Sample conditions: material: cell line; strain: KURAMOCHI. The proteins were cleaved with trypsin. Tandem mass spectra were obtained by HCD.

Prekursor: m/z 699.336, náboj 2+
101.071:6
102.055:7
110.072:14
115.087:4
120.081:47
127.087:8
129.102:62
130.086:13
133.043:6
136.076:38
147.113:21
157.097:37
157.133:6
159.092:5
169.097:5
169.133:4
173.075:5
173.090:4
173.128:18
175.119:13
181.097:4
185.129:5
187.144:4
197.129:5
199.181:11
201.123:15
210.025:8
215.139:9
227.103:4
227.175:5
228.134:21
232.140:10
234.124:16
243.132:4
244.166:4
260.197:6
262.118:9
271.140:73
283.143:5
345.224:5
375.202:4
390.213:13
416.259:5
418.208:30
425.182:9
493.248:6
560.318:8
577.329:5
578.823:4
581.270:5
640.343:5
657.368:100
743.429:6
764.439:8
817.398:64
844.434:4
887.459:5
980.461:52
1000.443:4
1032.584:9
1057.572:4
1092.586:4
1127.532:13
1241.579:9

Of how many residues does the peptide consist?
Its length is 12 residues.

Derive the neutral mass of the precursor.
Computed: 1396.657 Da. Method: (m/z − 1.00728) × 2.

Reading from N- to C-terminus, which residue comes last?
Arginine, symbol R.

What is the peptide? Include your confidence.
[Carbamyl]-INFYC[Carbamidomethyl]PGSALGR, near certain

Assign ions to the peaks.
imm. F 120.081; a1 129.102; imm. C(cam) 133.043; imm. Y 136.076; b1 157.097; int(AL-CO) 157.133; y1 175.119; int(AL) 185.129; y2 232.140; int(NF-CO) 234.124; int(NF) 262.118; b2 271.140; y3 345.224; a3 390.213; y4 416.259; b3 418.208; int(NFY) 425.182; y6 560.318; b4 581.270; y7-NH3 640.343; y7 657.368; y8 817.398; y9 980.461; y10 1127.532; y11 1241.579

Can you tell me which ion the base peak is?
The identity of the m/z 657.368 peak is y7: the last 7 residues (PGSALGR), charge 1+.

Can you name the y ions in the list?
y1, y2, y3, y4, y6, y7, y8, y9, y10 and y11.

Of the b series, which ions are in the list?
b1, b2, b3 and b4.